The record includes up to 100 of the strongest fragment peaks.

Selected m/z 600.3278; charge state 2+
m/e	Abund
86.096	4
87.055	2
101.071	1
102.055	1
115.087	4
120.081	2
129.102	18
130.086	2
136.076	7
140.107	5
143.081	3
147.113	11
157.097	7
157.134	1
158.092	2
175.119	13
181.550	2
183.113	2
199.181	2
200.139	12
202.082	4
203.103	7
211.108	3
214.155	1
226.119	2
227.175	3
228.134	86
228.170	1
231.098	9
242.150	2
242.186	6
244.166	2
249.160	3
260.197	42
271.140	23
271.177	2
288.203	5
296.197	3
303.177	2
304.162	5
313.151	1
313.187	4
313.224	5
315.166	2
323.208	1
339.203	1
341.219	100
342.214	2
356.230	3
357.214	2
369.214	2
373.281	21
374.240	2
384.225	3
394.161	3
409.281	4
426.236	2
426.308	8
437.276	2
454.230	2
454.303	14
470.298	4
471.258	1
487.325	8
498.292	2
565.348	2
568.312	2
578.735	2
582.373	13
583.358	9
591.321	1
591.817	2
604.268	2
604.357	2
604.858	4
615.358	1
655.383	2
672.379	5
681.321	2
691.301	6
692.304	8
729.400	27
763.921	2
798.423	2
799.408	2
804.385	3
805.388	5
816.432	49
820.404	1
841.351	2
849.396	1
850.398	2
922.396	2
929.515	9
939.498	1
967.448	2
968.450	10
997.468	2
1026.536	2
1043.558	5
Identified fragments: 86.096 L/I immonium, 87.055 N immonium, 101.071 Q immonium, 129.102 a2, 157.097 b2, 158.092 y1-17, 175.119 y1, 202.082 internal SGG, 271.140 b3, 303.177 y2, 315.166 internal NLS, 356.230 a4, 384.225 b4, 454.230 b5-17, 471.258 b5, 591.321 p-18^2+, 591.817 p-17^2+, 615.358 y4, 672.379 y5, 729.400 y6, 798.423 y7-18, 799.408 y7-17, 816.432 y7, 929.515 y8, 1026.536 y9-17, 1043.558 y9
Peptide call: GVNLSGGQK[Propionyl]QR
Estimated confidence: probable
Runners-up: none
Monoisotopic mass: 1198.6418 Da; Mass error: -0.7 ppm; Cleavages seen: 8 of 10; Organism: Homo sapiens; Neutral mass: 1198.641 Da

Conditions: The study covers Escherichia coli and Homo sapiens. Live, formaldehyde-fixed or fixed+permeabilized A549 cells labeled with 1 mM NHS ester for 30 min, Tris-quenched, formaldehyde reversed by boiling, SP3 cleanup, trypsin digest, C18 ZipTip; nanoLC C18 50 cm, Orbitrap Eclipse DDA stepped HCD. Conditions of this sample: strain: A549; material: cells; treatment: 4% formaldehyde fixation; dose: 1 mM labeling reagent; time: 30 min labeling; medium: Ham's F-12K with 10% FBS. The protease here was trypsin. Note that the data were acquired on Orbitrap Eclipse with HCD fragmentation.